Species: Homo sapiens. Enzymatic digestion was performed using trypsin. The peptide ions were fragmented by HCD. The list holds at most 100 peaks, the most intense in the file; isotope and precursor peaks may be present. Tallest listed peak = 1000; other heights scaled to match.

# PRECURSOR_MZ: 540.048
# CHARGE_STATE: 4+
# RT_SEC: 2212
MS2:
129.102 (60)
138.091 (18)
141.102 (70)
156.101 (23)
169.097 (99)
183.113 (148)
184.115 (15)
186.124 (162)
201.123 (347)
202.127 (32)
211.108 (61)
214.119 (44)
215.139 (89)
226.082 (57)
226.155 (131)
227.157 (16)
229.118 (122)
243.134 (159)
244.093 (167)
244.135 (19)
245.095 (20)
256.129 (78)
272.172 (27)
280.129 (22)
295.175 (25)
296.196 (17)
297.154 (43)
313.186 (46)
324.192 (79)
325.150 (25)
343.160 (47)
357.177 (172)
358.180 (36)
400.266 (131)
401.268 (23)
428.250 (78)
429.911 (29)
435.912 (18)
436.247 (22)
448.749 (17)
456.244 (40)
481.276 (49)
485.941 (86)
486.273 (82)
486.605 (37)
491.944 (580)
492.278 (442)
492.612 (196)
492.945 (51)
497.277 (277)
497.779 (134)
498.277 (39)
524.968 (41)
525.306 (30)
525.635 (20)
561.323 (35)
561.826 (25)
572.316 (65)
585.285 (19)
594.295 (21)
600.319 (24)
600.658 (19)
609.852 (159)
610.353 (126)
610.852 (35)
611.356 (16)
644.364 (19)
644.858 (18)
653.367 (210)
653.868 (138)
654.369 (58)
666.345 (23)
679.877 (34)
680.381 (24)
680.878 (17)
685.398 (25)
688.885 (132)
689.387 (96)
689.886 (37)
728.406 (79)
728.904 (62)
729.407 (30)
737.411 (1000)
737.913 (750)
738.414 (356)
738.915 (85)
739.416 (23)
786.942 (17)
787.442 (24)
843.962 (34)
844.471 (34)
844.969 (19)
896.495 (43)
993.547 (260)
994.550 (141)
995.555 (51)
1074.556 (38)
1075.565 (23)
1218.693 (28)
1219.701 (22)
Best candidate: EVLENVPASPKPPNLGDKPR
Est. probability: 0.99
PTMs: none
Chemical formula: C95H157N27O30
Calculated monoisotopic mass: 2156.1590 Da
Share of listed intensity explained: 90%
Backbone bonds with an ion: 14 of 19
Protein: Sialidase-4 (NEU4, Q8WWR8)
Residues: 459-478
Species: Homo sapiens
Fragment annotation:
141.102: int PA-CO
169.097: int PA
186.124: int NV-CO
201.123: a2+
202.127: a2+ iso1
211.108: b2-H2O+
214.119: int NV
215.139: int LE-CO
226.082: int EN-H2O
226.155: int PK
227.157: int PK iso1
229.118: b2+
243.134: int LE
244.093: int EN
244.135: int LE iso1
245.095: int EN iso1
256.129: int PAS
272.172: y2+
295.175: int SPK-H2O
313.186: int SPK
324.192: b3-H2O+
325.150: int ENV-H2O
343.160: int ENV
357.177: int LEN
358.180: int LEN iso1
400.266: y3+
401.268: y3+ iso1
435.912: y12+++
436.247: y12+++ iso1
448.749: y8++
456.244: int VLEN
481.276: int PASPK
491.944: y14+++
492.278: y14+++ iso1
492.612: y14+++ iso2
492.945: y14+++ iso3
497.277: y9++
497.779: y9++ iso1
498.277: y9++ iso2
524.968: y15+++
525.306: y15+++ iso1
525.635: y15+++ iso2
561.323: y10++
561.826: y10++ iso1
572.316: y5+
585.285: b5+
609.852: y11++
610.353: y11++ iso1
610.852: y11++ iso2
611.356: y11++ iso3
644.364: y12-H2O++
653.367: y12++
653.868: y12++ iso1
654.369: y12++ iso2
666.345: b6-H2O+
685.398: y6+
688.885: y13++
689.387: y13++ iso1
689.886: y13++ iso2
728.406: y14-H2O++
728.904: y14-H2O++ iso1
729.407: y14-H2O++ iso2
737.411: y14++
737.913: y14++ iso1
738.414: y14++ iso2
738.915: y14++ iso3
786.942: y15++
787.442: y15++ iso1
843.962: y16++
844.471: y16++ iso1
844.969: y16++ iso2
896.495: y8+
993.547: y9+
994.550: y9+ iso1
995.555: y9+ iso2
1218.693: y11+
1219.701: y11+ iso1